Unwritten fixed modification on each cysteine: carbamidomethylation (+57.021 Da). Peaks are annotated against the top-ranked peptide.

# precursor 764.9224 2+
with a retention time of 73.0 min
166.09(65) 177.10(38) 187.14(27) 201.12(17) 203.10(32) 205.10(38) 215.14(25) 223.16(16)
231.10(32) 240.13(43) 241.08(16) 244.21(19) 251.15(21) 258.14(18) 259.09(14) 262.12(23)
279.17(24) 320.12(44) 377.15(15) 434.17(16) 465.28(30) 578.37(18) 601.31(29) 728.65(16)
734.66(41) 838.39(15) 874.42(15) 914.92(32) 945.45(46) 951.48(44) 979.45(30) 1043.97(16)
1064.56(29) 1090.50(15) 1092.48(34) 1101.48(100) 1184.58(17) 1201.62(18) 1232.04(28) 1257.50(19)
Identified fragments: y7 838.39; y8 +I 951.48; y9 +I 1064.56; y10 +H 1201.62; y10(2+) 601.31; b2 +TL 215.14; b4 +LH 465.28; b5 +I 578.37; y2-H2O 258.14; a2 187.14
Putative IDs:
1. TLLHIIQEYAAEK	90%
Modifications: none
Calculated mass: 1527.8297 Da
Precursor error: +0.4 ppm
Cleavages seen: 5 of 12
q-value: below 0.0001
Source protein: Diaphanous protein, putative (EHI_125300, C4M622)

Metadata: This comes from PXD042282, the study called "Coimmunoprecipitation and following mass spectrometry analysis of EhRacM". Material from Entamoeba histolytica HM-1:IMSS was analysed. Conditions of this sample: strain: HM-1:IMSS; material: trophozoites; genotype: HA-EhRacM overexpression; treatment: DSP crosslinking; medium: BIS medium; extract: anti-HA co-immunoprecipitation eluate. Protein digestion was performed with trypsin. The measurements were made on Orbitrap Fusion Lumos.